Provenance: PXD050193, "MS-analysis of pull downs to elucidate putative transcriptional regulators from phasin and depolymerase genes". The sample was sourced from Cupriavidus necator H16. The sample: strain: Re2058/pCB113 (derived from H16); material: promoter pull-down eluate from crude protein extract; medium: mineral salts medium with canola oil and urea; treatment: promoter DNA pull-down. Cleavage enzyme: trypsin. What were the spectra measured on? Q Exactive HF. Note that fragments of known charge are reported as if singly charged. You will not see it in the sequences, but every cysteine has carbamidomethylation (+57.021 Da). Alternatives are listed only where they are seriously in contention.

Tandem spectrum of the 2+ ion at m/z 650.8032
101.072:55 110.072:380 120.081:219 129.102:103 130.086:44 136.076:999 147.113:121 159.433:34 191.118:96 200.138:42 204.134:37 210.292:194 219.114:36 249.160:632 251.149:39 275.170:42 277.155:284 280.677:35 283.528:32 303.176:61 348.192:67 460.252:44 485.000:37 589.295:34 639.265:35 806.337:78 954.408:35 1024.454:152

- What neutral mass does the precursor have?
  1299.592 Da, obtained as 2 × (m/z − 1.00728).

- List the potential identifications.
  YIAFGCEGQAGK
P(correct): 99%

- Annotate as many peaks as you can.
  m/z 136.076: Imm-Y
m/z 249.160: a2
m/z 277.155: b2
m/z 120.081: Imm-F
m/z 1024.454: y10
m/z 147.113: y1
m/z 129.102: y1-H2O
m/z 191.118: int(AF-CO)
m/z 348.192: b3
m/z 101.072: Imm-Q
m/z 460.252: y5
m/z 130.086: y1-NH3
m/z 275.170: y3
m/z 204.134: y2
m/z 219.114: int(AF)
m/z 589.295: y6

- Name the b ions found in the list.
  b2 and b3.